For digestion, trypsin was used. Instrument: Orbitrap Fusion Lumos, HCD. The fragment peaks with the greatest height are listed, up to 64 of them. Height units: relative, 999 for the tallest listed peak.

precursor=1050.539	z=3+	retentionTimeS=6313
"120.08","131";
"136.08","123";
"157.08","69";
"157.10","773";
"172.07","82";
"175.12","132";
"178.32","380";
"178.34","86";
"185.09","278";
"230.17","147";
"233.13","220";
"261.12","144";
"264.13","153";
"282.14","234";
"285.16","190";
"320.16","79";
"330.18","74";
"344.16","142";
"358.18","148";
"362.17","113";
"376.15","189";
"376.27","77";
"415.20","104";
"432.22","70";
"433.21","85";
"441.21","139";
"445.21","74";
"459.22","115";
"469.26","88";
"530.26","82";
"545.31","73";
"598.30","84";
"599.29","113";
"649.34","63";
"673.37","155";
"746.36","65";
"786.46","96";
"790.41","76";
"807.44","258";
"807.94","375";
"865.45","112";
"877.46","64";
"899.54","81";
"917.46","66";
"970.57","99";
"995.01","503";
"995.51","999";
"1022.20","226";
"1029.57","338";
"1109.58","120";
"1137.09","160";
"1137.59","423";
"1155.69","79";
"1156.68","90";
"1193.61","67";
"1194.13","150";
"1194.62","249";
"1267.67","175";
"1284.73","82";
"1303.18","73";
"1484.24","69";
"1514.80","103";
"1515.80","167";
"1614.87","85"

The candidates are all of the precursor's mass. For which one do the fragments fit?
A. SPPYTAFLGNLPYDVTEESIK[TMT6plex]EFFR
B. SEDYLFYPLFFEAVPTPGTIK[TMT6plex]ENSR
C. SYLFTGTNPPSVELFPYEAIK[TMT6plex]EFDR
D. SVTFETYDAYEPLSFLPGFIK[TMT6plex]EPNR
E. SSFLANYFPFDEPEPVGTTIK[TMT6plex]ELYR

(A)

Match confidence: 99%
Interpreted peaks: 995.51 y14 2+ isotope, 157.10 a2, 995.01 y14 2+, 1137.59 y17 2+ isotope, 807.94 y11 2+ isotope, 185.09 b2, 807.44 y11 2+, 282.14 b3, 285.16 int. LGN, 376.15 int. PYD, 1515.80 y10 isotope, 1137.09 y17 2+, 264.13 b3-H2O, 358.18 int. PPY, 230.17 intact tag, 344.16 int. PYT-H2O, 175.12 y1, 120.08 imm. F, 136.08 imm. Y, 459.22 int. PPYT, 362.17 int. PYT, 1514.80 y10, 469.26 y3, 598.30 y4, 1284.73 y8, 320.16 int. TAF, 445.21 b4, 432.22 int. FLGN, 1193.61 y18 2+, 746.36 b7-H2O